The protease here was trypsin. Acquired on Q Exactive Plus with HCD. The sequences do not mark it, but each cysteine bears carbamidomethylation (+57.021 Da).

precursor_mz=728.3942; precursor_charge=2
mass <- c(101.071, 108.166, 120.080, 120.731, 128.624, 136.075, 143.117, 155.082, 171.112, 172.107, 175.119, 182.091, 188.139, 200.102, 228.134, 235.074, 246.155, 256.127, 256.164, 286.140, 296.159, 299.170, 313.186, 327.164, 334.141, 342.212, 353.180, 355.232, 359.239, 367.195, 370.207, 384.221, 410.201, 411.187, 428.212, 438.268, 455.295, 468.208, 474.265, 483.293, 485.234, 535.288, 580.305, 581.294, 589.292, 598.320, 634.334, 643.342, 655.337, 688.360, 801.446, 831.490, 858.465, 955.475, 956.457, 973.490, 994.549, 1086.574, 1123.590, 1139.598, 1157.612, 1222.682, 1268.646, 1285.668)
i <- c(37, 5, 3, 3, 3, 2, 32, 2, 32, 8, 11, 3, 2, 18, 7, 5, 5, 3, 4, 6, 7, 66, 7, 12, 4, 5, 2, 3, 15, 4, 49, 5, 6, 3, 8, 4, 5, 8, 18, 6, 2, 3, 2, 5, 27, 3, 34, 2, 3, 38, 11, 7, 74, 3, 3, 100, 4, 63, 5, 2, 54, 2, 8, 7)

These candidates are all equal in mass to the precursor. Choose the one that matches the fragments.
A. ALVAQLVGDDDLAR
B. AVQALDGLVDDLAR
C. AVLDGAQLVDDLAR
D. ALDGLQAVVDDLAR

Selected: B, AVQALDGLVDDLAR. Counting the matched b and y ions gives 8 for A, 19 for B, 11 for C and 8 for D.

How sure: 0.99
Peak annotations:
- imm(Q), 101.071
- a2, 143.117
- b2, 171.112
- int. QA-CO, 172.107
- y1, 175.119
- int. QA, 200.102
- int. VQ, 228.134
- y2, 246.155
- int. LDG, 286.140
- b3, 299.170
- int. QAL, 313.186
- y3-NH3, 342.212
- b4-NH3, 353.180
- y3, 359.239
- b4, 370.207
- int. QALD, 428.212
- a5, 455.295
- y4, 474.265
- b5, 483.293
- b6-H2O, 580.305
- b6-NH3, 581.294
- y5, 589.292
- b6, 598.320
- y12-H2O++, 634.334
- y12++, 643.342
- b7, 655.337
- y6, 688.360
- y7, 801.446
- y8, 858.465
- y9-H2O, 955.475
- y9-NH3, 956.457
- y9, 973.490
- y10, 1086.574
- y11-H2O, 1139.598
- y11, 1157.612
- y12-NH3, 1268.646
- y12, 1285.668